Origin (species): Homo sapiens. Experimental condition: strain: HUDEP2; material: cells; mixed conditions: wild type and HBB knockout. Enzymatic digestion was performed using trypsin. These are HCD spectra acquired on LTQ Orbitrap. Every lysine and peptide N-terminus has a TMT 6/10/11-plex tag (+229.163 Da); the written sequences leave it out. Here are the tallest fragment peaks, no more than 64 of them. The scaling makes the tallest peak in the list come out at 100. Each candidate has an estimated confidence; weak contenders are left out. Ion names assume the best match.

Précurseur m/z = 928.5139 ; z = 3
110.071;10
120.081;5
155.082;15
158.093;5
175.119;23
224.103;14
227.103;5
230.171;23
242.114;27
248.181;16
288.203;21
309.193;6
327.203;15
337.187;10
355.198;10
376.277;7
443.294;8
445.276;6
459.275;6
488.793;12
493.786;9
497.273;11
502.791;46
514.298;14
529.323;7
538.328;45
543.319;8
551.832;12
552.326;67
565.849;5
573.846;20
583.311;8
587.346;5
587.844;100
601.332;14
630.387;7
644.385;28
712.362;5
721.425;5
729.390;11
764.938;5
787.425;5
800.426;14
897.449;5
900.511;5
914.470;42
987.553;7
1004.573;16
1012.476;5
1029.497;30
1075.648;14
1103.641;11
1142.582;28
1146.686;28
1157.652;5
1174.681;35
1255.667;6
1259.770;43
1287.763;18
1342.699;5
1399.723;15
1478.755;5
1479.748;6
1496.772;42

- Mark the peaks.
  587.844 → b9^2+
552.326 → b8^2+
502.791 → b7^2+
1259.770 → a10
914.470 → y8
1496.772 → y14
1174.681 → b9
1029.497 → y9
644.385 → b10^2+
1146.686 → a9
1142.582 → y10
242.114 → internal-PGS
175.119 → y1
230.171 → intact tag
288.203 → y2
1287.763 → b10
1004.573 → b7
155.082 → internal-PG
1399.723 → y13
514.298 → y4
601.332 → y5
1075.648 → a8
800.426 → y7
224.103 → internal-PGS-18
1103.641 → b8
729.390 → y6
497.273 → y4-17
355.198 → internal-LPGS
493.786 → b7-18^2+
543.319 → b8-18^2+
583.311 → internal-PGSILD
443.294 → b2
987.553 → b7-17
1479.748 → y14-17
459.275 → b6^2+
1255.667 → y11
721.425 → b12^2+
764.938 → b13^2+
897.449 → y8-17
1342.699 → y12
1157.652 → b9-17
900.511 → b6-17
712.362 → y6-17
787.425 → b5-17
1012.476 → y9-17
227.103 → internal-PE
1478.755 → y14-18
158.093 → y1-17

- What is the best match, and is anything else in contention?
  GRPYTLSVALPGSILDNAQSPELR
Estimated confidence: 99%

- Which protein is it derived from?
  28S rRNA (uridine-N(3))-methyltransferase (SPOUT1, Q5T280), residues 70 to 93.